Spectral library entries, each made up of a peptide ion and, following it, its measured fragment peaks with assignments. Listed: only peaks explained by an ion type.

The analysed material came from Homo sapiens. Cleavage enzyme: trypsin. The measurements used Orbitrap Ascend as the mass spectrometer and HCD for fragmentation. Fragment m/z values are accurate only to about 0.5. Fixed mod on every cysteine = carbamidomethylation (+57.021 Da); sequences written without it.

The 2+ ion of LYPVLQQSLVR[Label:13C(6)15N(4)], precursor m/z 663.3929
mass 136.1 int 0.245 ann Y immonium
mass 185.1 int 0.123 ann y1
mass 249.1 int 0.380 ann a2
mass 259.1 int 0.083 ann b2-H2O
mass 277.1 int 0.124 ann b2
mass 374.2 int 0.049 ann b3
mass 445.2 int 0.046 ann a4
mass 466.3 int 0.182 ann y4-H2O
mass 484.3 int 0.145 ann y4
mass 525.3 int 0.785 ann y9²⁺
mass 594.4 int 0.040 ann y5-H2O
mass 612.4 int 0.289 ann y5
mass 654.5 int 0.038 ann prec-H2O²⁺
mass 723.4 int 0.043 ann y6-NH3
mass 740.5 int 0.390 ann y6
mass 741.5 int 0.056 ann y6 isotope
mass 836.4 int 0.039 ann y7-NH3
mass 853.6 int 1.000 ann y7
mass 935.5 int 0.175 ann y8-NH3
mass 952.6 int 0.199 ann y8
mass 953.6 int 0.044 ann y8 isotope
mass 1031.6 int 0.038 ann y9-H2O
mass 1032.6 int 0.051 ann y9-NH3
mass 1049.7 int 0.987 ann y9
mass 1050.7 int 0.038 ann y9 isotope
Estimated confidence: 0.99

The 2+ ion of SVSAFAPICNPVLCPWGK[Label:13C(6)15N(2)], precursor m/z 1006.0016
mass 187.1 int 0.057 ann b2
mass 212.1 int 0.068 ann y2
mass 256.1 int 0.146 ann b3-H2O
mass 274.2 int 0.061 ann b3
mass 327.1 int 0.208 ann b4-H2O
mass 345.1 int 0.057 ann b4
mass 398.2 int 0.080 ann y3
mass 464.3 int 0.055 ann a5
mass 474.3 int 0.121 ann b5-H2O
mass 477.3 int 0.042 ann y4-H2O
mass 492.3 int 0.044 ann b5
mass 495.3 int 0.365 ann y4
mass 545.3 int 0.097 ann b6-H2O
mass 563.3 int 0.040 ann b6
mass 637.3 int 0.036 ann y5-H2O
mass 638.3 int 0.043 ann y5-NH3
mass 655.4 int 0.257 ann y5
mass 724.8 int 0.177 ann y12²⁺
mass 760.4 int 0.064 ann y13²⁺
mass 768.4 int 0.181 ann y6
mass 867.5 int 0.038 ann y7
mass 964.6 int 0.326 ann y8
mass 1078.6 int 0.124 ann y9
mass 1238.6 int 0.183 ann y10
mass 1351.7 int 0.046 ann y11
mass 1448.8 int 1.000 ann y12
mass 1519.7 int 0.205 ann y13
mass 1666.8 int 0.076 ann y14
Estimated confidence: 0.99

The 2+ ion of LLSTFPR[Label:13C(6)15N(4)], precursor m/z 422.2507
mass 120.1 int 0.214 ann F immonium
mass 185.1 int 0.212 ann y1
mass 199.1 int 0.336 ann a2
mass 227.2 int 0.062 ann b2
mass 264.1 int 0.172 ann y2-H2O
mass 282.2 int 0.103 ann y2
mass 314.2 int 0.060 ann b3
mass 429.2 int 0.063 ann y3
mass 530.4 int 0.281 ann y4
mass 599.4 int 0.046 ann y5-H2O
mass 617.4 int 1.000 ann y5
mass 641.4 int 0.135 ann b6-H2O
mass 659.4 int 0.525 ann b6
mass 712.4 int 0.047 ann y6-H2O
mass 730.5 int 0.232 ann y6
Estimated confidence: 0.99